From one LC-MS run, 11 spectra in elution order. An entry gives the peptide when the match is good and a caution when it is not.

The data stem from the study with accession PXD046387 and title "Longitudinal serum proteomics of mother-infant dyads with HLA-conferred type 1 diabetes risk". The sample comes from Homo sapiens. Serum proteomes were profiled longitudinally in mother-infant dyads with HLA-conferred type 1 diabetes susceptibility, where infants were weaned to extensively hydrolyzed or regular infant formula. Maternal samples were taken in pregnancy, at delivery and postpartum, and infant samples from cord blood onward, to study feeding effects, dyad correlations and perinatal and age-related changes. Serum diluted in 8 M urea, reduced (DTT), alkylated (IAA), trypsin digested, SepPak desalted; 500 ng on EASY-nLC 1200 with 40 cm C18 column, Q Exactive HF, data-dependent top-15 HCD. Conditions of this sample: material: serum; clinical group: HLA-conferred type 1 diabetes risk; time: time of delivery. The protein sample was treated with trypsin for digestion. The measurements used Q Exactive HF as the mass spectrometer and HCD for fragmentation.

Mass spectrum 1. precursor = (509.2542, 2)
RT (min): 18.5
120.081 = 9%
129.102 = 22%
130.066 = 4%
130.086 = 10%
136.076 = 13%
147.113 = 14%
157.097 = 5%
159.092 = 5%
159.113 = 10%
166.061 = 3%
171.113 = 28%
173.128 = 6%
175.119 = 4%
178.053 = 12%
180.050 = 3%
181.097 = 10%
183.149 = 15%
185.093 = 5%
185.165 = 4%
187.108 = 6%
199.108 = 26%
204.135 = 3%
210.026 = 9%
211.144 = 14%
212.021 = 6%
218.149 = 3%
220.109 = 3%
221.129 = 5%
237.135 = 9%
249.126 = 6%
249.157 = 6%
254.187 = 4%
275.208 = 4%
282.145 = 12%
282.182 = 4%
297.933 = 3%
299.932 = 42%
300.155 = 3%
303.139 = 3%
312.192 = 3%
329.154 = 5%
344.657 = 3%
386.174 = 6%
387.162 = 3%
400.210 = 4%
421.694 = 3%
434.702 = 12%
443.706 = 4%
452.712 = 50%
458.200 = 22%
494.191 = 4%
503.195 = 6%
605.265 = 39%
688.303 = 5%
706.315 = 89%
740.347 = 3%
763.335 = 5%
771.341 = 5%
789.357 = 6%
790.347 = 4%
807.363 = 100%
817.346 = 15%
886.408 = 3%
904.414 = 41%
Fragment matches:
175.12 → y1 +R
329.15 → y3 +N[Ammonia-loss]G
458.20 → y4 +E
605.27 → y5 +F
303.14 → y5^2
706.32 → y6 +T
807.36 → y7 +T
904.41 → y8 +P
452.71 → y8^2
211.14 → b2 +IP
312.19 → b3 +T
688.30 → y6-H2O
344.66 → y6-H2O^2
789.36 → y7-H2O
886.41 → y8-H2O
443.71 → y8-H2O^2
183.15 → a2
171.11 → int(PT-CO)
181.10 → int(PT-H2O)
199.11 → int(PT)
282.15 → int(PTT-H2O)
300.16 → int(PTT)
120.08 → Imm-F
Top candidate: IPTTFEN[Ammonia-loss]GR - moderate

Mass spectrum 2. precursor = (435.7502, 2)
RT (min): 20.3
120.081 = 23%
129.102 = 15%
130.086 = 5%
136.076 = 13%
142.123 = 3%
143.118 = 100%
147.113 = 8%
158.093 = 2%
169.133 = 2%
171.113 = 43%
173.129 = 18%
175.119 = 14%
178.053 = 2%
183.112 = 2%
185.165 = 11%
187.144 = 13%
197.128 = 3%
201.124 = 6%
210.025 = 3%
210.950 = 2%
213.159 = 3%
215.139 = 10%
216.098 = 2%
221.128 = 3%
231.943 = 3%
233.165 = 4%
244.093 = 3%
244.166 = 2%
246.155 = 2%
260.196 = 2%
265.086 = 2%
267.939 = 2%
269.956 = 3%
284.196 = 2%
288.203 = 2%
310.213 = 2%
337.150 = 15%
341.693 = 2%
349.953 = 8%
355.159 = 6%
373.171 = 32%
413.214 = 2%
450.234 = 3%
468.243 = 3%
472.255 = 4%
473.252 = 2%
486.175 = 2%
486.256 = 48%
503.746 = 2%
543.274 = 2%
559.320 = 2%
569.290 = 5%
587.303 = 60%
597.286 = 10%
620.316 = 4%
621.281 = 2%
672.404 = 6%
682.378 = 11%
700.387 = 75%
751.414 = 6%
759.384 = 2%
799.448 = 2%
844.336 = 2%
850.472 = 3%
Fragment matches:
147.11 → y1 +K
373.17 → y3 +D[Dehydrated]E
486.26 → y4 +I
587.30 → y5 +T
700.39 → y6 +L
799.45 → y7 +V
171.11 → b2 +AV
284.20 → b3 +L
129.10 → y1-H2O
130.09 → y1-NH3
355.16 → y3-H2O
468.24 → y4-H2O
569.29 → y5-H2O
682.38 → y6-H2O
341.69 → y6-H2O^2
143.12 → a2
185.17 → int(VL-CO)
187.14 → int(LT-CO)
197.13 → int(LT-H2O)
213.16 → int(VL)
215.14 → int(LT)
Top candidate: AVLTID[Dehydrated]EK - moderate; AVLTIDE[Dehydrated]K - very low

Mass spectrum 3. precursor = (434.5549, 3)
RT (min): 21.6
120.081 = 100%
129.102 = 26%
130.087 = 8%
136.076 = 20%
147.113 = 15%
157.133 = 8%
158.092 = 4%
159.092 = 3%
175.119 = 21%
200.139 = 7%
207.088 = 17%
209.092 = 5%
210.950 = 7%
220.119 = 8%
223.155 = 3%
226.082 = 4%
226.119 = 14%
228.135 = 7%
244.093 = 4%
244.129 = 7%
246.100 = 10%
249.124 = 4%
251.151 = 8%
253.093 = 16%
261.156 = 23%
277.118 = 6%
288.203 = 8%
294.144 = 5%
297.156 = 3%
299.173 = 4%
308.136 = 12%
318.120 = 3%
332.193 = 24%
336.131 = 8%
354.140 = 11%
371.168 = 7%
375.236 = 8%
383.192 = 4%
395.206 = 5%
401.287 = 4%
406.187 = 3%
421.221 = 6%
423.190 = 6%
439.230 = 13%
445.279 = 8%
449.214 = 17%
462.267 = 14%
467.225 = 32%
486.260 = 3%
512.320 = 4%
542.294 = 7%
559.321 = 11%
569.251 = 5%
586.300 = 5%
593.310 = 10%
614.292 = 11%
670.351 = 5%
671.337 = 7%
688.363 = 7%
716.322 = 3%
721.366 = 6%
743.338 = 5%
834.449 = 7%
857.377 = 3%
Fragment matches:
147.11 → y1 +K
261.16 → y2 +N
332.19 → y3 +A
445.28 → y4 +L
559.32 → y5 +N
688.36 → y6 +E
253.09 → b2 +[Formyl]-HS
354.14 → b3 +T
467.23 → b4 +I
614.29 → b5 +F
743.34 → b6 +E
857.38 → b7 +N
129.10 → y1-H2O
130.09 → y1-NH3
244.13 → y2-NH3
542.29 → y5-NH3
670.35 → y6-H2O
671.34 → y6-NH3
336.13 → b3-H2O
449.21 → b4-H2O
439.23 → a4
586.30 → a5
200.14 → int(NL-CO)
226.08 → int(EN-H2O)
228.14 → int(NL)
244.09 → int(EN)
249.12 → int(FE-CO)
277.12 → int(FE)
299.17 → int(NLA)
120.08 → Imm-F
Top candidate: [Formyl]-HSTIFENLANK - low; HS[Formyl]TIFENLANK - very low

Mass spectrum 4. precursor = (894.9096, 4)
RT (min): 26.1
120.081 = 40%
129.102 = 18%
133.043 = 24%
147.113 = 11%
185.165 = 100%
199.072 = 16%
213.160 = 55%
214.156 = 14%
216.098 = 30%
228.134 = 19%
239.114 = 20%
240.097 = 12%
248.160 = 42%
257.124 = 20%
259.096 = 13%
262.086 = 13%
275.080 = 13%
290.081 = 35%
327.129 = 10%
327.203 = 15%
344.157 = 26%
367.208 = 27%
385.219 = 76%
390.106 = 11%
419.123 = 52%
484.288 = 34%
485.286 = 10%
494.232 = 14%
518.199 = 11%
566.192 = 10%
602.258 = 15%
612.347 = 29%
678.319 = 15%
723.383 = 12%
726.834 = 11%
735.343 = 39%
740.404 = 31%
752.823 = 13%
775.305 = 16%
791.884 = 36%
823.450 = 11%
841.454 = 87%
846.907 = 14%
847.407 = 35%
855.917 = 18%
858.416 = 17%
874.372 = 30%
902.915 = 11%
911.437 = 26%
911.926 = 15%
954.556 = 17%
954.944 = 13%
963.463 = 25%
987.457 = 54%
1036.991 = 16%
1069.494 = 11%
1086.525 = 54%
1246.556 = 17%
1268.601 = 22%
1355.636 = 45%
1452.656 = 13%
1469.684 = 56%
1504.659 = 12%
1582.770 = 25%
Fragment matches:
147.11 → y1 +K
248.16 → y2 +T
385.22 → y3 +H
484.29 → y4 +V
612.35 → y5 +Q
740.40 → y6 +Q
841.45 → y7 +T
1268.60 → y11
1355.64 → y12 +S
678.32 → y12^2
1469.68 → y13 +N
735.34 → y13^2
1582.77 → y14 +L
791.88 → y14^2
855.92 → y15^2 +Q
963.46 → y17^2 +SQ
1036.99 → y18^2 +F
213.16 → b2 +VL
327.20 → b3 +N
602.26 → b5 +C[Carbamidomethyl]D
858.42 → b7 +KQ
987.46 → b8 +E
494.23 → b8^2
1086.53 → b9 +V
1246.56 → b10 +C[Carbamidomethyl]
752.82 → b12^2 +EE
129.10 → y1-H2O
367.21 → y3-H2O
723.38 → y6-NH3
823.45 → y7-H2O
1452.66 → y13-NH3
726.83 → y13-NH3^2
846.91 → y15-H2O^2
847.41 → y15-NH3^2
911.44 → y16-NH3^2
954.94 → y17-NH3^2
1069.49 → b9-NH3
185.17 → a2
216.10 → int(SQ)
228.13 → int(LN)
239.11 → int(HT)
257.12 → int(QQ)
262.09 → int(C[Carbamidomethyl]E-CO)
275.08 → int(NC[Carbamidomethyl])
290.08 → int(C[Carbamidomethyl]E)
344.16 → int(SQQ)
390.11 → int(NC[Carbamidomethyl]D)
419.12 → int(C[Carbamidomethyl]EE)
518.20 → int(NC[Carbamidomethyl]DK)
566.19 → int(C[Carbamidomethyl]EEF)
120.08 → Imm-F
133.04 → Imm-C(cam)
Top candidate: VLNC[Carbamidomethyl]DKQEVC[Carbamidomethyl]EEFSQQLNSN[Ammonia-loss]GC[Carbamidomethyl]ITQQVHTK - moderate

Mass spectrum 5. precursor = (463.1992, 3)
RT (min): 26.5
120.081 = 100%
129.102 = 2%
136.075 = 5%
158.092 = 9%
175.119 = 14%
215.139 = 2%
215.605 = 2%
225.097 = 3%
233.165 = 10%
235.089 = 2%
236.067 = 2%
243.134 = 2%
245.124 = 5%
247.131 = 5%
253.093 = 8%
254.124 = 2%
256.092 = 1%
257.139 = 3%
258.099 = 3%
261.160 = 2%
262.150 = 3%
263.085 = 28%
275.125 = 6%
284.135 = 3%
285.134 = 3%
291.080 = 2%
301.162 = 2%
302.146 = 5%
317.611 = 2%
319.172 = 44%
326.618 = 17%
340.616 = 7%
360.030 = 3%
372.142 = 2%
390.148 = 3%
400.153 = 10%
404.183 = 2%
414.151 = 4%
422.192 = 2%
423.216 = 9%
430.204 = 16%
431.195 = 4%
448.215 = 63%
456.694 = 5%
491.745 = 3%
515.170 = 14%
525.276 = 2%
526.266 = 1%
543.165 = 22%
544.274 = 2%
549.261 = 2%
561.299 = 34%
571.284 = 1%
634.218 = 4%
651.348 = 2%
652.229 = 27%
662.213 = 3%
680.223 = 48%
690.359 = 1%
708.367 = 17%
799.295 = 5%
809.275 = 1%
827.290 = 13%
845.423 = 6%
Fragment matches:
175.12 → y1 +R
262.15 → y2 +S
319.17 → y3 +G
448.22 → y4 +E
561.30 → y5 +L
708.37 → y6 +F
845.42 → y7 +H
423.22 → y7^2
491.75 → y8^2 +H
549.26 → y9^2 +D
291.08 → b2 +C[Pyro-carbamidomethyl]F
543.17 → b4 +DH
680.22 → b5 +H
340.62 → b5^2
827.29 → b6 +F
414.15 → b6^2
158.09 → y1-NH3
245.12 → y2-NH3
301.16 → y3-H2O
302.15 → y3-NH3
430.20 → y4-H2O
215.61 → y4-H2O^2
544.27 → y5-NH3
690.36 → y6-H2O
662.21 → b5-H2O
809.28 → b6-H2O
263.09 → a2
515.17 → a4
652.23 → a5
799.30 → a6
215.14 → int(LE-CO)
225.10 → int(DH-CO)
233.17 → int(FL-CO)
243.13 → int(LE)
247.13 → int(HH-CO)
253.09 → int(DH)
257.14 → int(HF-CO)
261.16 → int(FL)
275.13 → int(HH)
285.13 → int(HF)
390.15 → int(DHH)
422.19 → int(HHF)
120.08 → Imm-F
Top candidate: C[Pyro-carbamidomethyl]FDHHFLEGSR - moderate

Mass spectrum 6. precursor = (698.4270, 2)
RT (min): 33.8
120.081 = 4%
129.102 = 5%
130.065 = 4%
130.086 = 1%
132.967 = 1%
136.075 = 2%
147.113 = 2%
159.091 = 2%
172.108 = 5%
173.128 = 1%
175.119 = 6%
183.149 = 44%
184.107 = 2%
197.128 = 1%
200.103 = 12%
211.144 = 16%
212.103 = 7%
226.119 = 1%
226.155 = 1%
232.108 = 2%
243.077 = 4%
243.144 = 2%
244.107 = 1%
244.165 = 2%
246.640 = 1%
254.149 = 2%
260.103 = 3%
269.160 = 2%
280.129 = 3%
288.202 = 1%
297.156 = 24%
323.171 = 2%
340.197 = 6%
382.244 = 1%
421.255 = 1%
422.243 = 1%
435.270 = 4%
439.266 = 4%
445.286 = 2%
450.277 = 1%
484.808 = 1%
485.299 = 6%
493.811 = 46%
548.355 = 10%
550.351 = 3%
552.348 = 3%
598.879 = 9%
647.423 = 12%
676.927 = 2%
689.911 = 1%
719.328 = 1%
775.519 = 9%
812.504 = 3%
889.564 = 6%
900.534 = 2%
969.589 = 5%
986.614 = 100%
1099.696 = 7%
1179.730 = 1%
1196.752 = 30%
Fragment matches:
175.12 → y1 +R
288.20 → y2 +I
435.27 → y3 +F
548.36 → y4 +I
647.42 → y5 +V
775.52 → y6 +K
889.56 → y7 +N
445.29 → y7^2
986.61 → y8 +P
493.81 → y8^2
1099.70 → y9 +I
550.35 → y9^2
1196.75 → y10 +P
598.88 → y10^2
200.10 → b2 +[Carbamyl]-GV
297.16 → b3 +P
969.59 → y8-NH3
485.30 → y8-NH3^2
1179.73 → y10-NH3
172.11 → a2
269.16 → a3
689.91 → prec-NH3^2
183.15 → int(PI-CO)
184.11 → int(PN-CO)
197.13 → int(VP)
211.14 → int(PI)
212.10 → int(PN)
243.14 → int(NK)
340.20 → int(PNK)
422.24 → int(PIPN)
439.27 → int(PNKV)
552.35 → int(PNKVI)
120.08 → Imm-F
Top candidate: [Carbamyl]-GVPIPNKVIFIR - high

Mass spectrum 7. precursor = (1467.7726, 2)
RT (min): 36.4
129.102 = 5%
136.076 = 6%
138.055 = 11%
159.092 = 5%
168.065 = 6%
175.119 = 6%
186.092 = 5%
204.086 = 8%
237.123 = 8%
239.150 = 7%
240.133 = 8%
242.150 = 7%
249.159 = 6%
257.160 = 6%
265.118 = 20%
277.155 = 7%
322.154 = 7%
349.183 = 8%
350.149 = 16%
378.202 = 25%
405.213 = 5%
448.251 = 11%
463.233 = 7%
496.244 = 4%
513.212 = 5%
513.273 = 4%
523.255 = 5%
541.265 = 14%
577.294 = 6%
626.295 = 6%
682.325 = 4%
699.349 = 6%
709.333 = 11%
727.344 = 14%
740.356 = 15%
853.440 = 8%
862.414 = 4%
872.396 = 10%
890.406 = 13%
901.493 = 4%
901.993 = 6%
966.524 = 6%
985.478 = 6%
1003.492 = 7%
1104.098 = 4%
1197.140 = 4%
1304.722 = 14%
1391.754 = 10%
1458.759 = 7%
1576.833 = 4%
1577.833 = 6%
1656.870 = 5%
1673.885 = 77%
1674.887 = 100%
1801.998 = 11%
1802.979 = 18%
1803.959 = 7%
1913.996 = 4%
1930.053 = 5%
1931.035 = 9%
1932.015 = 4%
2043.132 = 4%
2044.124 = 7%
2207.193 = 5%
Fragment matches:
175.12 → y1 +R
349.18 → y3 +SS
448.25 → y4 +V
577.29 → y5 +E
740.36 → y6 +Y
853.44 → y7 +I
966.52 → y8 +L
1304.72 → y11 +PQL
1391.75 → y12 +S
1576.83 → y14 +GQ
1673.89 → y15 +P
901.49 → y16^2 +K
1930.05 → y17 +Q
2043.13 → y18 +L
265.12 → b2 +TY
378.20 → b3 +L
541.27 → b4 +Y
727.34 → b5 +W
890.41 → b6 +Y
1003.49 → b7 +L
1656.87 → y15-NH3
523.26 → b4-H2O
709.33 → b5-H2O
872.40 → b6-H2O
985.48 → b7-H2O
237.12 → a2
513.27 → a4
699.35 → a5
862.41 → a6
242.15 → int(LQ)
249.16 → int(YL-CO)
257.16 → int(QK)
277.16 → int(YL)
322.15 → int(YW-CO)
350.15 → int(YW)
405.21 → int(YLQ)
463.23 → int(LYW)
513.21 → int(YWY)
626.30 → int(YLYW)
136.08 → Imm-Y
159.09 → Imm-W
901.99 → y16^2 M+1
1577.83 → y14 M+1
1674.89 → y15 M+1
2044.12 → y18 M+1
Top candidate: TYLYWYLQKPGQSPQLLIYEVSSR as its M+2 isotope - very high

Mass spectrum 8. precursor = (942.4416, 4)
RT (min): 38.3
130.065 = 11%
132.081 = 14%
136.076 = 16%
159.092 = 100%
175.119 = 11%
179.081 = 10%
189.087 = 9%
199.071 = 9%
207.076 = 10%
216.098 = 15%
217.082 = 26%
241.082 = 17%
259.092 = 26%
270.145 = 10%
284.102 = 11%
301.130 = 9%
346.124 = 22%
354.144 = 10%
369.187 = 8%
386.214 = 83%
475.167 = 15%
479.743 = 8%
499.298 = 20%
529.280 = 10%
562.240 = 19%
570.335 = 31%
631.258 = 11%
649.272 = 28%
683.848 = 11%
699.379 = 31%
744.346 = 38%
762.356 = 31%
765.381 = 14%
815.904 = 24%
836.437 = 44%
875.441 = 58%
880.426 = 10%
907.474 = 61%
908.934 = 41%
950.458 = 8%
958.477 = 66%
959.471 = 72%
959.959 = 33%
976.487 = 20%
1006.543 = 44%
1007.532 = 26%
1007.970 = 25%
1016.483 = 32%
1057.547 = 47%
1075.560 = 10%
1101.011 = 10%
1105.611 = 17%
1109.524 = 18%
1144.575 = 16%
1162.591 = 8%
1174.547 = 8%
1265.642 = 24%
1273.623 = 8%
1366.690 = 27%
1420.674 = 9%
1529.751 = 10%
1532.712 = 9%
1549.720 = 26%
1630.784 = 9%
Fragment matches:
175.12 → y1 +R
386.21 → y3 +PN
499.30 → y4 +L
570.34 → y5 +A
699.38 → y6 +E
836.44 → y7 +H
907.47 → y8 +A
1006.54 → y9 +V
1105.61 → y10 +V
1265.64 → y11 +C[Carbamidomethyl]
1366.69 → y12 +T
683.85 → y12^2
1529.75 → y13 +Y
765.38 → y13^2
815.90 → y14^2 +T
880.43 → y15^2 +E
908.93 → y16^2 +G
1016.48 → y18^2 +NT
1109.52 → y19^2 +W
207.08 → b1 +[Carbamyl]-Y
354.14 → b2 +F
562.24 → b4 +AH
649.27 → b5 +S
762.36 → b6 +I
875.44 → b7 +L
976.49 → b8 +T
1075.56 → b9 +V
1162.59 → b10 +S
1420.67 → b12 +EE
1549.72 → b13 +E
369.19 → y3-NH3
950.46 → y17-H2O^2
1007.97 → y18-NH3^2
1101.01 → y19-NH3^2
631.26 → b5-H2O
744.35 → b6-H2O
958.48 → b8-H2O
479.74 → b8-H2O^2
1057.55 → b9-H2O
529.28 → b9-H2O^2
1144.58 → b10-H2O
1273.62 → b11-H2O
179.08 → a1
189.09 → int(SE-CO)
199.07 → int(SE-H2O)
216.10 → int(NT)
217.08 → int(SE)
241.08 → int(EE-H2O)
259.09 → int(EE)
301.13 → int(WN)
346.12 → int(SEE)
475.17 → int(SEEE)
136.08 → Imm-Y
159.09 → Imm-W
Top candidate: [Carbamyl]-YFAHSILTVSEEEWNTGETYTC[Carbamidomethyl]VVAHEALPNR - high

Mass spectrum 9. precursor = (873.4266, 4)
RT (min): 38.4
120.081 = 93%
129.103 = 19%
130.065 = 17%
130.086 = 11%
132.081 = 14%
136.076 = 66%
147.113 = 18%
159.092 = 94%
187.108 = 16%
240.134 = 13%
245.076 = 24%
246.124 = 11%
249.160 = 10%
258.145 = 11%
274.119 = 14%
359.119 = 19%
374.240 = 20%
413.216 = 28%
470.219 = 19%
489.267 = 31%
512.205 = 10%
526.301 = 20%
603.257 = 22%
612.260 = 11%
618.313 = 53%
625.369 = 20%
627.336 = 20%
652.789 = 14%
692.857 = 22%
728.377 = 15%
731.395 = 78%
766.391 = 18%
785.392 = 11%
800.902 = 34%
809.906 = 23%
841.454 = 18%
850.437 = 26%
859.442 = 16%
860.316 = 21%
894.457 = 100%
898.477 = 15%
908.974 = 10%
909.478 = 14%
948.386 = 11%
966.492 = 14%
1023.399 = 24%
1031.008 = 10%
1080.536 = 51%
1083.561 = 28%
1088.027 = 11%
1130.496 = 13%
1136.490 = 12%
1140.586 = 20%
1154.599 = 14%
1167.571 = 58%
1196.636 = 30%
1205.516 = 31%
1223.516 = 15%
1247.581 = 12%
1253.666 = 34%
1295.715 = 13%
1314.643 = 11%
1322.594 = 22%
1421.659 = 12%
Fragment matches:
147.11 → y1 +K
374.24 → y3 +NI
489.27 → y4 +D
618.31 → y5 +E
731.40 → y6 +L
894.46 → y7 +Y
1080.54 → y8 +W
1167.57 → y9 +S
1314.64 → y10 +F
258.15 → b2 +EK
1154.60 → b9
1253.67 → b10 +V
627.34 → b10^2
692.86 → b11^2 +M
766.39 → b12^2 +F
809.91 → b13^2 +S
859.44 → b14^2 +V
908.97 → b15^2 +V
966.49 → b16^2 +D
1031.01 → b17^2 +E
1088.03 → b18^2 +N
129.10 → y1-H2O
130.09 → y1-NH3
240.13 → b2-H2O
800.90 → b13-H2O^2
850.44 → b14-H2O^2
187.11 → int(SV)
245.08 → int(DE)
246.12 → int(SW-CO)
274.12 → int(SW)
359.12 → int(DEN)
120.08 → Imm-F
136.08 → Imm-Y
159.09 → Imm-W
909.48 → b15^2 M+1
Top candidate: EKHIDREFVVMFSVVDENFSWYLEDNIK as its M+2 isotope - very high

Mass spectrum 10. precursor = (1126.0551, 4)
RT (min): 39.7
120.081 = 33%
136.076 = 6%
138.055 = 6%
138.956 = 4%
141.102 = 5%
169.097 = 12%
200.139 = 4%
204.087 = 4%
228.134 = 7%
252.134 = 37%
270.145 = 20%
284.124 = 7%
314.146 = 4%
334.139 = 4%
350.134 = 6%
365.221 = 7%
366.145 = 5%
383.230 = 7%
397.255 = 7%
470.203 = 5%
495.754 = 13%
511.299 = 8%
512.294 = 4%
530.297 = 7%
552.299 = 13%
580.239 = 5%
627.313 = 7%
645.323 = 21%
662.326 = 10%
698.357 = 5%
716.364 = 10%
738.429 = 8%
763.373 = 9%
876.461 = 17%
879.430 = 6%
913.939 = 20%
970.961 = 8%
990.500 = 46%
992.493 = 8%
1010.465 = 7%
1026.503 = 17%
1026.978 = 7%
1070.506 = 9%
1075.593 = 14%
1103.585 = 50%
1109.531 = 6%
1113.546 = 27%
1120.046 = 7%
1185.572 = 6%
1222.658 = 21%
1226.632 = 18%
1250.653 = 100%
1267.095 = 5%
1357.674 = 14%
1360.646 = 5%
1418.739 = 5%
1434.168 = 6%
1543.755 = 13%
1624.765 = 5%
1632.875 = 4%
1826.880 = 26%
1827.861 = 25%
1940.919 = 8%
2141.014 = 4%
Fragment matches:
397.26 → y3 +HLK
511.30 → y4 +N
738.43 → y6 +NL
1113.55 → y9 +SC[Carbamidomethyl]Q
1226.63 → y10 +L
1357.67 → y11 +M
1543.76 → y12 +W
1826.88 → y15 +PGE
913.94 → y15^2
1940.92 → y16 +N
970.96 → y16^2
1070.51 → y18^2 +AQ
1120.05 → y19^2 +V
1185.57 → y20^2 +M
1267.10 → y21^2 +Y
1624.77 → y28^2
662.33 → b5
763.37 → b6 +T
876.46 → b7 +I
990.50 → b8 +N
495.75 → b8^2
1103.59 → b9 +L
552.30 → b9^2
1250.65 → b10 +F
1418.74 → b12 +PA
1632.88 → b14 +TL
1075.59 → a9
1222.66 → a10
141.10 → int(PA-CO)
169.10 → int(PA)
200.14 → int(IN-CO)
228.13 → int(IN)
252.13 → int(PAT-H2O)
270.15 → int(PAT)
284.12 → int(PGE)
314.15 → int(AQN)
334.14 → int(FDA)
350.13 → int(DAY)
383.23 → int(PATL)
470.20 → int(PGEW)
530.30 → int(PATLF)
645.32 → int(PATLFD)
120.08 → Imm-F
136.08 → Imm-Y
Top candidate: NYRIDTINLFPATLFDAYMVAQNPGEWMLSC[Carbamidomethyl]QNLNHLK as its M+3 isotope - very high

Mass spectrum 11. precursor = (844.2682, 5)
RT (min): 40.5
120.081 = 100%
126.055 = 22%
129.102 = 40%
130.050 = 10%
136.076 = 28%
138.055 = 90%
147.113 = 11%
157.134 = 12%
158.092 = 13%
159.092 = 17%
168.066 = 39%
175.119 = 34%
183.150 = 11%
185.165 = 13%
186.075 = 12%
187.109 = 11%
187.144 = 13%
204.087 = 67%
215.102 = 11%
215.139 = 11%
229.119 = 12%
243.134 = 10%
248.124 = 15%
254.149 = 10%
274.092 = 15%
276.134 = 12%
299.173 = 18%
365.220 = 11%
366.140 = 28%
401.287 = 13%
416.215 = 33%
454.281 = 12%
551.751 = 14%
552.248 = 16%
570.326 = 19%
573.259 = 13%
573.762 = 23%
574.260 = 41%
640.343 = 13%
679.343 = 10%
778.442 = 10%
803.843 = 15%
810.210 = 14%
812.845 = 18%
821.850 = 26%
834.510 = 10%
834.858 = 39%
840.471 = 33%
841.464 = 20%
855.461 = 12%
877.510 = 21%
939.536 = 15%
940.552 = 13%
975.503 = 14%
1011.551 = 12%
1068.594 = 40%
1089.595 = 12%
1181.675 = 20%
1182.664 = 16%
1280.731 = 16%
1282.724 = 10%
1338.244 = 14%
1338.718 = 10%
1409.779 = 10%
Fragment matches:
147.11 → y1 +K
454.28 → y4 +HGL
840.47 → y7 +SWL
939.54 → y8 +V
1068.59 → y9 +E
1181.68 → y10 +L
1280.73 → y11 +V
1409.78 → y12 +E
1011.55 → y17^2
299.17 → b3 +NAL
570.33 → b6 +TGL
129.10 → y1-H2O
1338.24 → b26-H2O^2
1338.72 → b26-NH3^2
158.09 → a2
365.22 → int(GLPP)
640.34 → int(PPGLFQ)
120.08 → Imm-F
159.09 → Imm-W
Top candidate: NALTGLPPGLFQASATLDTLVLKENQLEVLEVSWLHGLK as its M+2 isotope - high